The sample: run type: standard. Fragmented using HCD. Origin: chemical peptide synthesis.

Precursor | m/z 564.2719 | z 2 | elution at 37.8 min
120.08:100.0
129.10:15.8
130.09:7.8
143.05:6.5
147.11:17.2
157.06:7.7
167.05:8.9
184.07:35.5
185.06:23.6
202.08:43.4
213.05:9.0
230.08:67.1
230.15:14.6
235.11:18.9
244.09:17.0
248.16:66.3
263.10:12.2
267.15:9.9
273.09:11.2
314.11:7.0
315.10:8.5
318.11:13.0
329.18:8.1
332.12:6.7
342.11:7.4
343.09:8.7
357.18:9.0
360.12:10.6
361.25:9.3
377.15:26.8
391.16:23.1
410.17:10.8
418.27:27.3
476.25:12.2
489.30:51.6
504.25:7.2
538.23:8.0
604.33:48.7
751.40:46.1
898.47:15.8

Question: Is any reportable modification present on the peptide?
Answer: No modification to report.

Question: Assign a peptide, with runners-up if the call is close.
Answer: NDFFDAGITK, 99%

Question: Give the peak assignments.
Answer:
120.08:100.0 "imm F"
129.10:15.8 "y1-H2O"
130.09:7.8 "y1-NH3"
143.05:6.5 "unknown"
147.11:17.2 "y1"
157.06:7.7 "unknown"
167.05:8.9 "unknown"
184.07:35.5 "unknown"
185.06:23.6 "unknown"
202.08:43.4 "a2"
213.05:9.0 "b2-NH3"
230.08:67.1 "b2"
230.15:14.6 "y2-H2O"
235.11:18.9 "int(DF-CO)"
244.09:17.0 "int(DAG)"
248.16:66.3 "y2"
263.10:12.2 "int(DF)"
267.15:9.9 "unknown"
273.09:11.2 "unknown"
314.11:7.0 "unknown"
315.10:8.5 "unknown"
318.11:13.0 "unknown"
329.18:8.1 "unknown"
332.12:6.7 "unknown"
342.11:7.4 "unknown"
343.09:8.7 "unknown"
357.18:9.0 "int(DAGI)"
360.12:10.6 "b3-NH3"
361.25:9.3 "y3"
377.15:26.8 "b3"
391.16:23.1 "int(FDAG)"
410.17:10.8 "int(DFF)"
418.27:27.3 "y4"
476.25:12.2 "unknown"
489.30:51.6 "y5"
504.25:7.2 "unknown"
538.23:8.0 "unknown"
604.33:48.7 "y6"
751.40:46.1 "y7"
898.47:15.8 "y8"

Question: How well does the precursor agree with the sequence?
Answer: Compared with the calculated m/z (564.2720), the error amounts to -0.2 ppm.

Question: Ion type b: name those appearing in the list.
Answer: b2 and b3.